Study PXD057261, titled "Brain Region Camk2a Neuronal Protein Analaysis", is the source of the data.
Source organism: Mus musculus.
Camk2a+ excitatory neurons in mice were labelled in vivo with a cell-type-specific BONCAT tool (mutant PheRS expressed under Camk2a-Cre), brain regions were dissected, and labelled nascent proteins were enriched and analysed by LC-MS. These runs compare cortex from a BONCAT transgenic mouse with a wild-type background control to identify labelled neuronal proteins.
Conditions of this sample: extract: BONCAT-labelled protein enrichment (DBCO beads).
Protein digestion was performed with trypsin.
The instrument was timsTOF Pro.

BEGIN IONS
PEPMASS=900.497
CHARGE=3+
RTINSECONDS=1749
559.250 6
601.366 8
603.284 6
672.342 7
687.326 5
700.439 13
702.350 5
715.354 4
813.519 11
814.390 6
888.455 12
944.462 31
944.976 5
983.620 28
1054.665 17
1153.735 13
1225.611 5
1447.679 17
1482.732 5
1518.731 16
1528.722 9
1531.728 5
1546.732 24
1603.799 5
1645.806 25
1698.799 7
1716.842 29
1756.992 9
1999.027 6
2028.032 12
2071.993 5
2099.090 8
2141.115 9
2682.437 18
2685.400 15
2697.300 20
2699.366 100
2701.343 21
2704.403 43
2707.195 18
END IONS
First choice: REGVC[Carbamidomethyl]AASLPTTM[Oxidation]GVVAGILVQNVLK
Confidence in the match: 90%
Also possible: none in contention
Monoisotopic mass: 2698.4510 Da | Intensity explained: 44% | Backbone bonds with an ion: 8 of 25 | Organism: Mus musculus | Observed mass: 2698.469 Da | Order taken from the database: R1-L9, P10-G14, G18-I19, Q22-K26
Peaks accounted for:
- y5, 601.366
- internal PTTM[Oxidation]GV, 603.284
- y6, 700.439
- y7, 813.519
- b16-18(2+), 814.390
- b9, 944.462
- y9, 983.620
- y10, 1054.665
- y11, 1153.735
- b12-18, 1225.611
- b14, 1447.679
- b15-64, 1482.732
- a15, 1518.731
- b15-18, 1528.722
- b15, 1546.732
- b16, 1645.806
- b17, 1716.842
- b21, 2099.090